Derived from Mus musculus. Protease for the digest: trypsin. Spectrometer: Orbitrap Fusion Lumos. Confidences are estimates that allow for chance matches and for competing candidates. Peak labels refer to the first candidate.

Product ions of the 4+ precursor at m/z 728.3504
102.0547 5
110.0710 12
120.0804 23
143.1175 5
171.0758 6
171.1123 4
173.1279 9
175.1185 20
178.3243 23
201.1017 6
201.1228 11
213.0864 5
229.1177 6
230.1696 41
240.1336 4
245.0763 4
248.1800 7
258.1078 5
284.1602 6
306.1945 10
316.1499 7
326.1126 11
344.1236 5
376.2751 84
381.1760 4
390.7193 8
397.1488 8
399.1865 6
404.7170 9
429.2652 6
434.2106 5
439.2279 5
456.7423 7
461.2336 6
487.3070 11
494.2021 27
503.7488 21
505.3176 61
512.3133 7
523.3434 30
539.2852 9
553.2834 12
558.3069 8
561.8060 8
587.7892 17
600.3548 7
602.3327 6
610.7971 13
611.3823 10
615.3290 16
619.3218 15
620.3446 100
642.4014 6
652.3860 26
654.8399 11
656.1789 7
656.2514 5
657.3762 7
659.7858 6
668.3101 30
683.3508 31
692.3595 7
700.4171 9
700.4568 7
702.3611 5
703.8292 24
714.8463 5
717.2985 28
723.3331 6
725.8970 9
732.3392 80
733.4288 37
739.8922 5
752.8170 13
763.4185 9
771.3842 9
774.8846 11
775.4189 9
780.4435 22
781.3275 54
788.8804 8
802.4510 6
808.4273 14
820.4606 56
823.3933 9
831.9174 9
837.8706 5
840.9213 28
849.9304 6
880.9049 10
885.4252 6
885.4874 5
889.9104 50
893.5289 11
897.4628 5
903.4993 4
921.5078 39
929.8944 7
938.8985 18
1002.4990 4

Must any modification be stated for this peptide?
Yes, the peptide carries a TMT 6/10/11-plex tag on the N-terminus, phosphorylation on S3, phosphorylation on S6 and a TMT 6/10/11-plex tag on K22.

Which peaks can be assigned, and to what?
y1 376.28
y2 505.32
y3 620.34
y4 733.43
y5 820.46
y6 921.51
b5 808.43
b5++ 404.72
b9++ 659.79
b10++ 717.30
b11++ 752.82
b12++ 781.33
b13++ 837.87
b15++ 938.90
y2-H2O 487.31
y3-H2O 602.33
y5-H2O 802.45
y6-H2O 903.50
b3-H3PO4 512.31
b4-H3PO4 611.38
b4-H3PO4++ 306.19
b6-H3PO4++ 439.23
b7-H3PO4++ 503.75
b8-H3PO4++ 553.28
b9-H3PO4++ 610.80
b10-H3PO4++ 668.31
b11-H3PO4++ 703.83
b12-H3PO4++ 732.34
b13-H3PO4++ 788.88
b15-H3PO4++ 889.91
b15-H2O++ 929.89
int(GI-CO) 143.12
int(GI) 171.11
int(IS-CO) 173.13
int(IS) 201.12
int(EV) 229.12
int(DE) 245.08
int(ISD) 316.15
immonium E 102.05
intact tag 230.17

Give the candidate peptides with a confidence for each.
  [+229.1629]-RGS[+79.9663]VVS[+79.9663]EVDDAGISDLTSLDEK[+229.1629]	secure, 99%